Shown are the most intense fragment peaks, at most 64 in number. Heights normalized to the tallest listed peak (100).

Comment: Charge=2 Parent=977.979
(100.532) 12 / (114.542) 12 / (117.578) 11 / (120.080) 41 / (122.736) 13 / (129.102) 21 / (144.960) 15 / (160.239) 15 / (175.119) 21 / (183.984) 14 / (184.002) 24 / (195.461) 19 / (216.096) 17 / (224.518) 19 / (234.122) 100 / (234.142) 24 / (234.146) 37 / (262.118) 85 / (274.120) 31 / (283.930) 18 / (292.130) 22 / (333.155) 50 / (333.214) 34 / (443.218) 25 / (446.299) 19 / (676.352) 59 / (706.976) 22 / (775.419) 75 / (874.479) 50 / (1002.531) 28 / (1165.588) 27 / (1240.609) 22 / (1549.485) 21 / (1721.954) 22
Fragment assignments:
234.146: y2
333.214: y3
446.299: y4
676.352: y6
775.419: y7
874.479: y8
1002.531: y9
1165.588: y10
262.118: b2
333.155: b3
129.102: y1-H2O
234.122: a2
216.096: internal-QS
292.130: internal-QY
120.080: imm. F
Best hit: NFAQSNQYQVVDDIVSK
Est. probability: 99%
Modified residues: none; Calculated mass: 1953.9432 Da; Backbone bonds with an ion: 10 of 16; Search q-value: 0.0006; Neutral mass: 1953.943 Da

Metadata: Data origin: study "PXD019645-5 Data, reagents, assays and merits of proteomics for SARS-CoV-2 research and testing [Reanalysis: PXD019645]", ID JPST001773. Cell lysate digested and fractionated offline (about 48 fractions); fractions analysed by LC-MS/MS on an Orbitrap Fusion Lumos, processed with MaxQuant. Proteolytic enzyme: trypsin. Data acquired on Orbitrap Fusion Lumos.